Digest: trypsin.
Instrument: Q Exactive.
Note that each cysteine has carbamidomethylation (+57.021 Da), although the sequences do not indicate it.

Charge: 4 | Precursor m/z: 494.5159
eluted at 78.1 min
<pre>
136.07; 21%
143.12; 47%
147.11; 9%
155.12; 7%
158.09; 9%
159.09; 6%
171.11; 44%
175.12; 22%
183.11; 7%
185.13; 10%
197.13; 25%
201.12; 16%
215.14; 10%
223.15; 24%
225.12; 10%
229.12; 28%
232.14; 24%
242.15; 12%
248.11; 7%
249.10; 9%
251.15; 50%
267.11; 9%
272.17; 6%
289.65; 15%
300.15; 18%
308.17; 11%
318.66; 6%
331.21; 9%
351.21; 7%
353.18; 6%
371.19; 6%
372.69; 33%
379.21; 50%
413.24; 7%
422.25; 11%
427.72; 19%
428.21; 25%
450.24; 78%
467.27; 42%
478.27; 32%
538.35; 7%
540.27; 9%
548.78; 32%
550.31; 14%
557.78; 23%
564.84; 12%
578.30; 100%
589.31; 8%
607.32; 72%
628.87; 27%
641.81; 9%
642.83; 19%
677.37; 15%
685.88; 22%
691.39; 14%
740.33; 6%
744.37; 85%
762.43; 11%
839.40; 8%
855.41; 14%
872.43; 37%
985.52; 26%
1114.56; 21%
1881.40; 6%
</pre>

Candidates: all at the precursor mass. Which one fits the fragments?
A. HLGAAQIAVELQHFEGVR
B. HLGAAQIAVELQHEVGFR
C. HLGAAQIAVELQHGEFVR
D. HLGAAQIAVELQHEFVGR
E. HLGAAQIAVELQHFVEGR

Option D.

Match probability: 99%
Annotated peaks: int(LG-CO) 143.12; y1-NH3 158.09; int(LG) 171.11; y1 175.12; int(IA) 185.13; int(VE-CO) 201.12; a2 223.15; int(VE) 229.12; y2 232.14; int(QI) 242.15; int(HE-H2O) 249.10; b2 251.15; int(HE) 267.11; b6++ 289.65; int(AVE) 300.15; b3 308.17; y3 331.21; a4 351.21; int(ELQ-H2O) 353.18; int(ELQ) 371.19; y6++ 372.69; b4 379.21; int(IAVE) 413.24; a5 422.25; y7-H2O++ 427.72; y7-NH3++ 428.21; b5 450.24; y4 478.27; y9-H2O++ 548.78; a6 550.31; y9++ 557.78; b6 578.30; y5-H2O 589.31; y5 607.32; y11++ 642.83; b7 691.39; y6 744.37; b8 762.43; y7-NH3 855.41; y7 872.43; y8 985.52; y9 1114.56